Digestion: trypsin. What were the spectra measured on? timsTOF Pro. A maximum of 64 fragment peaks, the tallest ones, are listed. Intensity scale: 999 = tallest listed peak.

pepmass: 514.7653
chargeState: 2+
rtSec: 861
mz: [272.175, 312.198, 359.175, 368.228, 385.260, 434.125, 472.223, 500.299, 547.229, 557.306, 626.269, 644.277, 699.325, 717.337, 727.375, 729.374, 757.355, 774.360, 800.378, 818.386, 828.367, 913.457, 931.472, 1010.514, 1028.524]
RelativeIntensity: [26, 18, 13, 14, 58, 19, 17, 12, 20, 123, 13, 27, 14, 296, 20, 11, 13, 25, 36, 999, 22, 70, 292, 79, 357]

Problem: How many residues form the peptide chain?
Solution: It has 9 residues.

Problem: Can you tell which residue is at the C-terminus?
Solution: Arginine, written R.

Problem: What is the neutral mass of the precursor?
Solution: Evaluating 2 × (m/z − 1.00728) gives 1027.516 Da.

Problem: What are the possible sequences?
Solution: PITC[Carbamidomethyl]GDIPR (0.99)

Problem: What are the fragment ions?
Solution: 272.175 -> y2 | 312.198 -> b3 | 359.175 -> y6 2+ | 368.228 -> y3-NH3 | 385.260 -> y3 | 472.223 -> b4 | 557.306 -> y5 | 626.269 -> b6-H2O | 644.277 -> b6 | 699.325 -> y6-H2O | 717.337 -> y6 | 757.355 -> b7 | 800.378 -> y7-H2O | 818.386 -> y7 | 913.457 -> y8-H2O | 931.472 -> y8 | 1028.524 -> p

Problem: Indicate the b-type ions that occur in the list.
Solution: b3, b4, b6 and b7.

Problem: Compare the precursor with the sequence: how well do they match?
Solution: Calculated m/z: 514.7633; error: +3.9 ppm.

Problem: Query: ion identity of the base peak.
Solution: That's y7 at m/z 818.386, in other words the last 7 residues (TCGDIPR), charge 1+.